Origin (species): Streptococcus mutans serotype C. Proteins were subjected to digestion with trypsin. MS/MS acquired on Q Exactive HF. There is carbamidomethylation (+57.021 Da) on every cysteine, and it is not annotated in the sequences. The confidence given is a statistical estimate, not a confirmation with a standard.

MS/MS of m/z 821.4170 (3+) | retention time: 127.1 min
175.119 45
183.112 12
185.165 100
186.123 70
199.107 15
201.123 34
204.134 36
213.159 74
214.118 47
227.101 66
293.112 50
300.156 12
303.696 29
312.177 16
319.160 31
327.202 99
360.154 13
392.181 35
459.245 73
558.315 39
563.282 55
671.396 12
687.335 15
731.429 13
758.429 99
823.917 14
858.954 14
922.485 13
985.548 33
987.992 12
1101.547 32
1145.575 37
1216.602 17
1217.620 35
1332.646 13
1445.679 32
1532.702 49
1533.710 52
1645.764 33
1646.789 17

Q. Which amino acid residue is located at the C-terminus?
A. Arginine, written R.

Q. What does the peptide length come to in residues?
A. A total of 21 residues.

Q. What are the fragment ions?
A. {"y1": 175.119, "y2": 312.177, "y3": 459.245, "y4": 558.315, "y5": 671.396, "y6": 758.429, "y8": 985.548, "y9": 1145.575, "y10": 1216.602, "y12": 1445.679, "y13": 1532.702, "b2": 213.159, "b3": 327.202, "a2": 185.165, "int(LS-H2O)": 183.112, "int(VN-CO)": 186.123, "int(LS)": 201.123, "int(VN)": 214.118, "int(YE)": 293.112, "int(VYE)": 392.181, "y13 iso1": 1533.710}

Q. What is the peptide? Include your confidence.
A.
- LVNVYEVLSNDACNISLVFHR (prob. 90%)

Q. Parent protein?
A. ATP-binding protein (SMU_683, Q8DV33), residues 117 to 137.